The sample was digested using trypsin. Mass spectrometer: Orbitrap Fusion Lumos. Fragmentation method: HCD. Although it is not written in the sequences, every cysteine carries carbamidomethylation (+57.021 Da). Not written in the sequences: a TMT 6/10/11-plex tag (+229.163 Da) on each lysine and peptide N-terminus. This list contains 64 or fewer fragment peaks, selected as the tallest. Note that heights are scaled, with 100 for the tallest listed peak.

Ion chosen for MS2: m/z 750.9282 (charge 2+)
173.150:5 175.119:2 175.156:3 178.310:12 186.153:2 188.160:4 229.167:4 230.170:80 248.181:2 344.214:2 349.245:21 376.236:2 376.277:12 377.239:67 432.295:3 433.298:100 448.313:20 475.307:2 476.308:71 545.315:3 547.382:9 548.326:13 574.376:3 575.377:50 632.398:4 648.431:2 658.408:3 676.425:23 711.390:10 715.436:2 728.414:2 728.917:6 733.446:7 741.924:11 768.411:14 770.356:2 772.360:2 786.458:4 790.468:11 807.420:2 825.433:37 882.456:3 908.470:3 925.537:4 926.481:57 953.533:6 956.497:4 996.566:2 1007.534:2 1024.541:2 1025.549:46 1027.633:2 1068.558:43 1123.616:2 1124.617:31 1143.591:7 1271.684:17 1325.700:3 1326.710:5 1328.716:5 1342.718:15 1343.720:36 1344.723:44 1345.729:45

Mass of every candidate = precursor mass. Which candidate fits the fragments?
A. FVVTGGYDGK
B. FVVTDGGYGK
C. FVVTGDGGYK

Candidate A, FVVTGGYDGK.

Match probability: 0.99
Assignments: [(433.30, "y2"), (230.17, "whole tag"), (476.31, "b2"), (377.24, "b1"), (926.48, "y7"), (575.38, "b3"), (1025.55, "y8"), (1068.56, "b8"), (825.43, "y6"), (1124.62, "y9"), (676.43, "b4"), (349.25, "a1"), (448.31, "a2"), (768.41, "y5"), (548.33, "y3"), (376.28, "y1"), (790.47, "b6"), (741.92, "prec-H2O++"), (711.39, "y4"), (547.38, "a3"), (733.45, "b5"), (953.53, "b7"), (925.54, "a7"), (908.47, "y7-H2O"), (658.41, "b4-H2O"), (1007.53, "y8-H2O"), (648.43, "a4"), (807.42, "y6-H2O"), (715.44, "b5-H2O")]